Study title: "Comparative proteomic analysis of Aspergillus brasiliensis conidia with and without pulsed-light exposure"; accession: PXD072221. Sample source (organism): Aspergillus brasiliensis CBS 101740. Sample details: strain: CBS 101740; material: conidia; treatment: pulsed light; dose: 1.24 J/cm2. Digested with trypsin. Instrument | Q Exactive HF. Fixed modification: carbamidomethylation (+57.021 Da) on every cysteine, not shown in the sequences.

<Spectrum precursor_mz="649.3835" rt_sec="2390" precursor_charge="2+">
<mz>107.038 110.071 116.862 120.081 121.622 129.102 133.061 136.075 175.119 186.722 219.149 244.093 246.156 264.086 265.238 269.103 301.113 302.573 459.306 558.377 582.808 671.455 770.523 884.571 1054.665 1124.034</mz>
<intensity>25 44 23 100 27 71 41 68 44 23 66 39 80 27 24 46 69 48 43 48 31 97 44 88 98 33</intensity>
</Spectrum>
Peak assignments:
459.306 y4
558.377 y5
671.455 y6
770.523 y7
884.571 y8
1054.665 y10
244.093 b2
301.113 b3
129.102 y1-H2O
Proposed sequence: DQGLNVIVGVRK
Confidence: 0.99
PTMs: none
Formula: C56H100N18O17
Theoretical neutral mass: 1296.7514 Da
Mass error: +0.8 ppm
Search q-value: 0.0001